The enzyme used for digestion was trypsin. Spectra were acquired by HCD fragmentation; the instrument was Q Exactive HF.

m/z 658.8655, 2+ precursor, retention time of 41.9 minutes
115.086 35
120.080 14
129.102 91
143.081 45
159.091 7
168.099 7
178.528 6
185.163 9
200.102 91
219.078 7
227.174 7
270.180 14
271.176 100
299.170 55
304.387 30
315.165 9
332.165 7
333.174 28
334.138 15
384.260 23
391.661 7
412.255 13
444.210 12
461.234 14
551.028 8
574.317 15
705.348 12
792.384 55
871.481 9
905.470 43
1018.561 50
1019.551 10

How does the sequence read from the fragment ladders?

Precursor record: m/z 658.8655 | charge 2+ | neutral mass 1315.716 Da.

y ions, from the C-terminus, starting at water plus a proton (19.018):
y? 333.174: +314.156 = maybe K + W, or Q + W; order not shown
y? 461.234: +128.060 = Q
y? 574.317: +113.083 = L/I
y? 705.348: +131.031 = M
y? 792.384: +87.036 = S
y? 905.470: +113.086 = L/I
y? 1018.561: +113.091 = L/I
Step from the last y ion to MH+: 298.16 = residues left unassigned

Take a proton (1.007) as the start and read the b series from the N-terminus:
b2 143.081: +142.074 = a mass that would fit A + A
b3 200.102: +57.021 = G
b4 299.170: +99.068 = V
b5 412.255: +113.085 = L/I

The steps fix <142.074>GVLLSMLQ<314.156>, where a mass stands for residues that they leave open. Each L may be isoleucine.

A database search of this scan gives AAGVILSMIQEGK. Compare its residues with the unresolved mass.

AA accounts for the 142.074 gap (calc. 142.074).
EGK accounts for the 314.156 gap (calc. 314.159).
Its calculated mass is 1315.717 Da, and the precursor gives 1315.716.

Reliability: 0.99
What each peak is:
115.086,a2
129.102,y1-H2O
143.081,b2
200.102,b3
219.078,int. SM
227.174,int. IL
270.180,int. GVI
271.176,a4
299.170,b4
315.165,y3-H2O
332.165,int. LSM
333.174,y3
384.260,a5
412.255,b5
444.210,y4-NH3
461.234,y4
574.317,y5
705.348,y6
792.384,y7
905.470,y8
1018.561,y9